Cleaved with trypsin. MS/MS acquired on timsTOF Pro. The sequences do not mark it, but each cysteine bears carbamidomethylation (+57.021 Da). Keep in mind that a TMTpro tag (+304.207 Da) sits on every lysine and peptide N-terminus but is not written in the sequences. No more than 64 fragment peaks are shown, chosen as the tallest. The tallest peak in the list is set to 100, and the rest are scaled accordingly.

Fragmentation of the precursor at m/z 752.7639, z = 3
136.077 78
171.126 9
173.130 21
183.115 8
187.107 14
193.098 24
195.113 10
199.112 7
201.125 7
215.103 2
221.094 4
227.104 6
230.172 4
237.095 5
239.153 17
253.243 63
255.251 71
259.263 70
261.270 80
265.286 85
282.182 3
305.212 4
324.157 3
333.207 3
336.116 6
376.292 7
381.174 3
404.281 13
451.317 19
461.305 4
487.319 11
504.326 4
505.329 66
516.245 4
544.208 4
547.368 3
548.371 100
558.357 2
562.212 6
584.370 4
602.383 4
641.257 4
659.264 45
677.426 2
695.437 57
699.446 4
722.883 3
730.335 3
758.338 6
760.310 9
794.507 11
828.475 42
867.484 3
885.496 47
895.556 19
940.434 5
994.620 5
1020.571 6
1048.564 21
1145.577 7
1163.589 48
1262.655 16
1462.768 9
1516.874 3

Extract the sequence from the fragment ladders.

The precursor is at m/z 752.7639, its charge is 3+, and its neutral mass is 2255.270 Da.

y-ion series, C-terminus onward, starting at 19.018 (water plus a proton):
y1 451.317: +432.299 = K(+304.21)
y2 548.371: +97.054 = P
y3 695.437: +147.066 = F
y4 794.507: +99.070 = V
y5 895.556: +101.049 = T
y6 994.620: +99.064 = V
Whole peptide (MH+) minus the last y ion: 1261.66 = a stretch of undetermined residues

b ladder, read from the N-terminal end, beginning with a proton (1.007):
b1 404.281: +403.274 = V with the terminal +304.21
b2 505.329: +101.048 = T
b3 602.383: +97.054 = P
b5 828.475: +226.092 = a gap that fits E + P (order open)
b6 885.496: +57.021 = G
b7 1048.564: +163.068 = Y
b8 1163.589: +115.025 = D
b9 1262.655: +99.066 = V
b11 1462.768: +200.113 = a gap that fits L/I + S, or T + V (order open)

Partial sequence: VTP{226.092}GYDVVTVFPK.

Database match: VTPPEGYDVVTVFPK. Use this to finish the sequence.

226.092 = PE (calculated 226.095)
The peptide's calculated mass is 2255.270 Da.

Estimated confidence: 99%
Fragment annotation: {"548.371": "y2", "136.077": "immonium Y", "505.329": "b2", "695.437": "y3", "1163.589": "b8", "885.496": "b6", "659.264": "PPEGYD internal", "828.475": "b5", "1048.564": "b7", "895.556": "y5", "451.317": "y1", "1262.655": "b9", "187.107": "DV-CO internal", "404.281": "b1", "487.319": "b2-H2O", "794.507": "y4", "195.113": "PP internal", "1462.768": "b11", "376.292": "a1", "1145.577": "b8-H2O", "562.212": "PEGYD internal", "227.104": "PE internal", "1020.571": "a7", "336.116": "GYD internal", "994.620": "y6", "584.370": "b3-H2O", "602.383": "b3", "305.212": "whole tag", "381.174": "PPEG internal", "324.157": "PPE internal", "867.484": "b6-H2O", "677.426": "y3-H2O", "215.103": "DV internal"}